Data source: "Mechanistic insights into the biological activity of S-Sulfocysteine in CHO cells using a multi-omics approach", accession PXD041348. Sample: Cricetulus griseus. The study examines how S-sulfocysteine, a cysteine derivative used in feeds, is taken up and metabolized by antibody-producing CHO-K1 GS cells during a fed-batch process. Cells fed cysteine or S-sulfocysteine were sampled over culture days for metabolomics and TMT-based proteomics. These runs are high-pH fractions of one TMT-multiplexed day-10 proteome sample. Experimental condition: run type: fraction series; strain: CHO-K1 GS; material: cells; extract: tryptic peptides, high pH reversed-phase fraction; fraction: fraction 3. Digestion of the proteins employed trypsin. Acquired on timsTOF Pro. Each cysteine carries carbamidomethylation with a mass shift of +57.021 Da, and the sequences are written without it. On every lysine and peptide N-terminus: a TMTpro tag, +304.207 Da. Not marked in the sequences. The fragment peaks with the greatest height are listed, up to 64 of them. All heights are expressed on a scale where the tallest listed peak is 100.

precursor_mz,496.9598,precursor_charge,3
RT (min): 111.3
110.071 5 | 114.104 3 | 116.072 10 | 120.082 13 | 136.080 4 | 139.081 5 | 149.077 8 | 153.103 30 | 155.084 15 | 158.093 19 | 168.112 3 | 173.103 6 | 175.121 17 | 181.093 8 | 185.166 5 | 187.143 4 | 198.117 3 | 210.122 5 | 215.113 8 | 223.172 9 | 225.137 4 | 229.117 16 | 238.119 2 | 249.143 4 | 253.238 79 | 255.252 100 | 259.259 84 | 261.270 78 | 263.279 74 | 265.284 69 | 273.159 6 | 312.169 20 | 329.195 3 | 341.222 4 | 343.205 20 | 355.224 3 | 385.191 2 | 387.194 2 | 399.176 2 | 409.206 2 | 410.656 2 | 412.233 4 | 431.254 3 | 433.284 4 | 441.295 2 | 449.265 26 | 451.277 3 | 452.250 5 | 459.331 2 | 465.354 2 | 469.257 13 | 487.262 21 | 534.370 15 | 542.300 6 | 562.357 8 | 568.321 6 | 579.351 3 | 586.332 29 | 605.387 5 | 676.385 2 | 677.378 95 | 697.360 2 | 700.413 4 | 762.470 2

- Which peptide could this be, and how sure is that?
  {"SGIDILVGTPGR": 0.99}

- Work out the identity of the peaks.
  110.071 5 none | 114.104 3 none | 116.072 10 none | 120.082 13 none | 136.080 4 none | 139.081 5 none | 149.077 8 none | 153.103 30 none | 155.084 15 none | 158.093 19 y_1-NH3 | 168.112 3 none | 173.103 6 none | 175.121 17 y_1 | 181.093 8 none | 185.166 5 none | 187.143 4 none | 198.117 3 none | 210.122 5 none | 215.113 8 y_2-NH3 | 223.172 9 none | 225.137 4 none | 229.117 16 none | 238.119 2 none | 249.143 4 none | 253.238 79 none | 255.252 100 none | 259.259 84 none | 261.270 78 none | 263.279 74 none | 265.284 69 none | 273.159 6 none | 312.169 20 y_3-NH3 | 329.195 3 y_3 | 341.222 4 none | 343.205 20 none | 355.224 3 none | 385.191 2 none | 387.194 2 none | 399.176 2 none | 409.206 2 none | 410.656 2 none | 412.233 4 y_4-H2O | 431.254 3 b_2-H2O | 433.284 4 none | 441.295 2 none | 449.265 26 b_2 | 451.277 3 none | 452.250 5 none | 459.331 2 none | 465.354 2 none | 469.257 13 y_5-H2O | 487.262 21 y_5 | 534.370 15 none | 542.300 6 none | 562.357 8 b_3 | 568.321 6 y_6-H2O | 579.351 3 none | 586.332 29 y_6 | 605.387 5 none | 676.385 2 none | 677.378 95 b_4 | 697.360 2 none | 700.413 4 none | 762.470 2 none

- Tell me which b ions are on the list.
  b2, b3 and b4.

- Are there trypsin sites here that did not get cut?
  None present.

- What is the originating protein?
  Nucleolar RNA helicase 2 (LOC100774208, A0A8C2MB35), residues 302 to 313 (shared; other genes: 1).

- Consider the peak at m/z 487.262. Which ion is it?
  That peak, m/z 487.262, is y_5: the last 5 residues (GTPGR), charge 1+.